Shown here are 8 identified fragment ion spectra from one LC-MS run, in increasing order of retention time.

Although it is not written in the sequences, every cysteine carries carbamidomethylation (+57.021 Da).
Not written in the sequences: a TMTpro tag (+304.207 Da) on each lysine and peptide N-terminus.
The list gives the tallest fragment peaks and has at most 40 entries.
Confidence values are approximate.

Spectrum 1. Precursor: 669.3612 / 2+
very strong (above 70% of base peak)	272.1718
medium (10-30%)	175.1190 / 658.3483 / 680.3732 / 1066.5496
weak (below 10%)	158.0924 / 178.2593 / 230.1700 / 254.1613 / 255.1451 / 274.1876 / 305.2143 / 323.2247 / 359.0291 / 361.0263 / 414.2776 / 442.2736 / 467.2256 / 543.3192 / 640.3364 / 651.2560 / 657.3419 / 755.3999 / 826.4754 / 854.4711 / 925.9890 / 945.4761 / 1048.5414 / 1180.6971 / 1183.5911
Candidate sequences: {"HTDPVPDPR": "99%"}
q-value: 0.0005 | Observed mass: 1336.708 Da
Peaks accounted for:
- y1, 175.1190
- y2, 272.1718
- y6, 680.3732
- b1, 442.2736
- b2, 543.3192
- b3, 658.3483
- b4, 755.3999
- b5, 854.4711
- b7, 1066.5496
- y1-NH3, 158.0924
- y2-H2O, 254.1613
- y2-NH3, 255.1451
- y4-NH3, 467.2256
- b3-H2O, 640.3364
- b7-H2O, 1048.5414
- a1, 414.2776
- a5, 826.4754
- intact tag, 305.2143

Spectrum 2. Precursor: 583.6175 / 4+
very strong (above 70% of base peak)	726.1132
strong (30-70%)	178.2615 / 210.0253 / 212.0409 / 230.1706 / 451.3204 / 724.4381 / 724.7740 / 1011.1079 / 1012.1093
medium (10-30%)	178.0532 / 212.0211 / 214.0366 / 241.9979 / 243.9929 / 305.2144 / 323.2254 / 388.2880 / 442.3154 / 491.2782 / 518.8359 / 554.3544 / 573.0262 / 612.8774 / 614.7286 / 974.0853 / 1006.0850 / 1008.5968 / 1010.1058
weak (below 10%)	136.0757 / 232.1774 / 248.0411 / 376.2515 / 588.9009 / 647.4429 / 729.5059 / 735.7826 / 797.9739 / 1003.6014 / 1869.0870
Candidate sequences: {"ADIKAPEDKK": "90%"}
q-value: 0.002 | From protein: ATP synthase F(1) complex subunit gamma, mitochondrial (Atp5f1c, Q91VR2) | Organism: Mus musculus | Observed mass: 2330.441 Da
Peaks accounted for:
- y1, 451.3204
- y2++, 442.3154
- y5++, 612.8774
- b1, 376.2515
- b2, 491.2782
- b4++, 518.8359
- b5++, 554.3544
- intact tag, 305.2144

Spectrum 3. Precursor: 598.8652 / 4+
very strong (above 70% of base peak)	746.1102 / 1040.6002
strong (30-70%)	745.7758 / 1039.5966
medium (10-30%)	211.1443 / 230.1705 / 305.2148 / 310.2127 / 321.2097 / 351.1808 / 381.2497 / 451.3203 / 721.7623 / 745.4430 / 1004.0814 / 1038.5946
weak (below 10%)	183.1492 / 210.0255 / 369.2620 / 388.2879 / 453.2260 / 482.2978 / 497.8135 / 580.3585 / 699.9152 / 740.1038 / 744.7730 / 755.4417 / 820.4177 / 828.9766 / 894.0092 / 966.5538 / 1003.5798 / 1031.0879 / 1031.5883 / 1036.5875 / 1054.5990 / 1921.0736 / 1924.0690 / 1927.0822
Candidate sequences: {"KQEAEWKEK": "90%"}
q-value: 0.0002 | From protein: Clathrin light chain A (Clta, O08585) | Organism: Mus musculus | Observed mass: 2391.432 Da
Peaks accounted for:
- y1, 451.3203
- y2, 580.3585
- y6++, 699.9152
- b1++, 369.2620
- b3++, 497.8135
- intact tag, 305.2148

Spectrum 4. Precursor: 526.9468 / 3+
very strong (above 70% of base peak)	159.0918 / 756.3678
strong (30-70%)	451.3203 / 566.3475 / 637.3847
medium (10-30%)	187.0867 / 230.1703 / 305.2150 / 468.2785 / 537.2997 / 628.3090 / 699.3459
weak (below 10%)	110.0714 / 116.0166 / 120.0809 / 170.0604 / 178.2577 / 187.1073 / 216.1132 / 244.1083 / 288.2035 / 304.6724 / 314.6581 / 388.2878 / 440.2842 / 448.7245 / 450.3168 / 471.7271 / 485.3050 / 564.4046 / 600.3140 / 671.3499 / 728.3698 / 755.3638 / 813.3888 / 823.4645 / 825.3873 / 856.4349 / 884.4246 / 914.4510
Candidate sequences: {"YCAGWADK": "99%"}
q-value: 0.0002 | From protein: Aldehyde dehydrogenase 1A1 (Aldh1a1, P24549) | Organism: Mus musculus | Observed mass: 1577.819 Da
Peaks accounted for:
- y1, 451.3203
- y2, 566.3475
- y3, 637.3847
- y4, 823.4645
- b1, 468.2785
- b2, 628.3090
- b3, 699.3459
- b4, 756.3678
- a1, 440.2842
- a2, 600.3140
- a3, 671.3499
- a4, 728.3698
- GW-CO internal, 216.1132
- GW internal, 244.1083
- imm W, 159.0918
- intact tag, 305.2150

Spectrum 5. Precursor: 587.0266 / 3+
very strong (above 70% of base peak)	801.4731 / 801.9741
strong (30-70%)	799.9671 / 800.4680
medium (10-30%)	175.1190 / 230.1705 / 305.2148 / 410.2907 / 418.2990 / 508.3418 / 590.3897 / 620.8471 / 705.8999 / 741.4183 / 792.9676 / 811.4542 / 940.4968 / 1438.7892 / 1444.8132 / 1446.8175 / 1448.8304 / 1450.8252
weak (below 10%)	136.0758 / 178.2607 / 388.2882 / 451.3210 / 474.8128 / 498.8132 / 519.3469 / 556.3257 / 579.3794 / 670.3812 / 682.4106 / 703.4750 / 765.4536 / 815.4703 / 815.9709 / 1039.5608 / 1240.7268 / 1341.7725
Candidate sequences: {"LTYEEVLKR": "99%"}
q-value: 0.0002 | From protein: Inter-alpha-trypsin inhibitor heavy chain H1 (Itih1, Q61702) | Organism: Mus musculus | Observed mass: 1758.058 Da
Peaks accounted for:
- y1, 175.1190
- y4++, 410.2907
- y5++, 474.8128
- y7, 1240.7268
- y8, 1341.7725
- b1, 418.2990
- b2, 519.3469
- b3, 682.4106
- b4, 811.4542
- b5, 940.4968
- b6, 1039.5608
- y2-NH3, 590.3897
- y3-NH3, 703.4750
- imm Y, 136.0758
- intact tag, 305.2148

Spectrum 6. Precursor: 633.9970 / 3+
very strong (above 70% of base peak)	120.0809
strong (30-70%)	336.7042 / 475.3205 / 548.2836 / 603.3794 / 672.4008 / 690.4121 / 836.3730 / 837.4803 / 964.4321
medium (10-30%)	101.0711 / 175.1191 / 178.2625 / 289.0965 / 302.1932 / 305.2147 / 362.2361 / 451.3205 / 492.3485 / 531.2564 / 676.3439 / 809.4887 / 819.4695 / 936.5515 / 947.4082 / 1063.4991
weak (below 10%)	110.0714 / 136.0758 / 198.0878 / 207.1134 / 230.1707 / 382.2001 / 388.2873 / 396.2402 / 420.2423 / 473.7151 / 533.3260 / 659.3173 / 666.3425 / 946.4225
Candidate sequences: {"GLQSFVQCQPFER": "99%"}
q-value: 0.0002 | From protein: E3 ubiquitin-protein ligase HUWE1 (Huwe1, Q7TMY8) | Organism: Mus musculus | Observed mass: 1898.969 Da
Peaks accounted for:
- y1, 175.1191
- y4, 548.2836
- y5, 676.3439
- y6, 836.3730
- y7, 964.4321
- y8, 1063.4991
- b1, 362.2361
- b2, 475.3205
- b3, 603.3794
- b4, 690.4121
- b5, 837.4803
- b6, 936.5515
- y4-NH3, 531.2564
- y5-NH3, 659.3173
- y7-H2O, 946.4225
- y7-NH3, 947.4082
- y7-H2O++, 473.7151
- b4-H2O, 672.4008
- b5-H2O, 819.4695
- a5, 809.4887
- QC internal, 289.0965
- imm Q, 101.0711
- imm F, 120.0809
- intact tag, 305.2147

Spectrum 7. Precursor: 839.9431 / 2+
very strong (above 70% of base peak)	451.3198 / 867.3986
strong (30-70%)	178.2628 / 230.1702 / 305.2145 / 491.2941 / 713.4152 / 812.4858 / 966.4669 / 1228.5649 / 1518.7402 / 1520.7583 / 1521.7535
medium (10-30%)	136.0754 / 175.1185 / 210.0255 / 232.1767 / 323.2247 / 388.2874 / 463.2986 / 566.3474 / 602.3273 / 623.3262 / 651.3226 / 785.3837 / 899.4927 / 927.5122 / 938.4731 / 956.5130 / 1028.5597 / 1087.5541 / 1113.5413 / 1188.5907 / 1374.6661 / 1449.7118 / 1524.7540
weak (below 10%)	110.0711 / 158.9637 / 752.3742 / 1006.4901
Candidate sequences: {"WCTDVFDK": "99%"}
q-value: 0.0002 | From protein: Heat shock 70 kDa protein 12A (Hspa12a, Q8K0U4) | Organism: Mus musculus | Observed mass: 1677.872 Da
Peaks accounted for:
- y1, 451.3198
- y2, 566.3474
- y3, 713.4152
- y4, 812.4858
- y5, 927.5122
- y6, 1028.5597
- y7, 1188.5907
- b1, 491.2941
- b2, 651.3226
- b3, 752.3742
- b4, 867.3986
- b5, 966.4669
- b6, 1113.5413
- b7, 1228.5649
- a1, 463.2986
- a2, 623.3262
- a5, 938.4731
- intact tag, 305.2145

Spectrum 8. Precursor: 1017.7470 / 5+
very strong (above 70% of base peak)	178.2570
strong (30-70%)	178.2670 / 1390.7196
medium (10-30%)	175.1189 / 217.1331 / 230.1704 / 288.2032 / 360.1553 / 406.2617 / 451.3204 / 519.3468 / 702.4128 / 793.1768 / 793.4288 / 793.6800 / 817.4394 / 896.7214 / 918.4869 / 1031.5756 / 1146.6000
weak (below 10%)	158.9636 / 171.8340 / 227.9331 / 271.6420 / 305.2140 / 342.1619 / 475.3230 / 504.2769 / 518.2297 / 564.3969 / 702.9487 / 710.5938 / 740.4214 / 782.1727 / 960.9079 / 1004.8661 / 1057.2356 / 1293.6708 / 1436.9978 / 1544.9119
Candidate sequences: {"TLPVQQKPDCRPYWEKDDPSMPLPFDLTDVVSELR": "90%"}
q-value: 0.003 | From protein: Alpha-ketoglutarate-dependent dioxygenase FTO (Fto, Q8BGW1) | Organism: Mus musculus | Observed mass: 5083.699 Da
Peaks accounted for:
- y1, 175.1189
- y2, 288.2032
- y4, 504.2769
- y6, 702.4128
- y7, 817.4394
- y8, 918.4869
- y9, 1031.5756
- y10, 1146.6000
- y11, 1293.6708
- y12, 1390.7196
- b1, 406.2617
- b2, 519.3468
- b14+++, 793.4288
- b18+++, 1057.2356
- PFD internal, 360.1553
- intact tag, 305.2140

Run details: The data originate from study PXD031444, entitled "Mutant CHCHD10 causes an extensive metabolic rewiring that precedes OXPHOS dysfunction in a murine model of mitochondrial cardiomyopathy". The material is from Mus musculus. Sample details: material: heart. Protein digestion was performed with trypsin. These are HCD spectra acquired on Orbitrap Fusion Lumos.